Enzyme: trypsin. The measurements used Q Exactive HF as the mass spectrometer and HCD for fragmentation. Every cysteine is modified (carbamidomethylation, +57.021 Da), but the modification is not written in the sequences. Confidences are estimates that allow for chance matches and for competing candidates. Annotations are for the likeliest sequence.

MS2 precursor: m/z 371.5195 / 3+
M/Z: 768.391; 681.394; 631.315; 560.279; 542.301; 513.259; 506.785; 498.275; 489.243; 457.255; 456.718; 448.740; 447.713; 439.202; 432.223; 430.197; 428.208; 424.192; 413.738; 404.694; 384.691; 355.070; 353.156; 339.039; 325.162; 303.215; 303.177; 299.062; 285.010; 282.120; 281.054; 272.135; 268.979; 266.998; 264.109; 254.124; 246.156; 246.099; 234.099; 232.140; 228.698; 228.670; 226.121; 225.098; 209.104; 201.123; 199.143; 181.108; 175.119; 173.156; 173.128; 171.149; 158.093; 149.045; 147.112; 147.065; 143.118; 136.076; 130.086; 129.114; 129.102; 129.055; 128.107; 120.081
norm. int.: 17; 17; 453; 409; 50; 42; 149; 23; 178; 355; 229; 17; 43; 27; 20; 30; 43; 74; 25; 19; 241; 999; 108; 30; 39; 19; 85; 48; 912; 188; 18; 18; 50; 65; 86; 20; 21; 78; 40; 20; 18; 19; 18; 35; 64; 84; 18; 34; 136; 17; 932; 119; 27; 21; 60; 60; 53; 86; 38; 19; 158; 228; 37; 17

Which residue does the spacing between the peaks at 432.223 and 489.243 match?
The observed gap, 57.020, agrees with the residue mass of glycine (G), 57.021.

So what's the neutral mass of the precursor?
1111.537 Da, found by subtracting 1.00728 from the m/z and multiplying the difference by 3.

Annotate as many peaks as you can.
y1 175.119
y2 232.140
y3 303.177
y4 432.223
y5 489.243
y6 560.279
y7 631.315
y8 2+ 384.691
y9 2+ 428.208
y10 2+ 456.718
y11 2+ 513.259
b2 201.123
y1-NH3 158.093
y10-H2O 2+ 447.713
a2 173.128
int(GSH-H2O) 264.109
int(GSH) 282.120
int(GSHA) 353.156
imm R 129.114

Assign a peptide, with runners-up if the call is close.
1. SLGSHAAGEAGR: 99%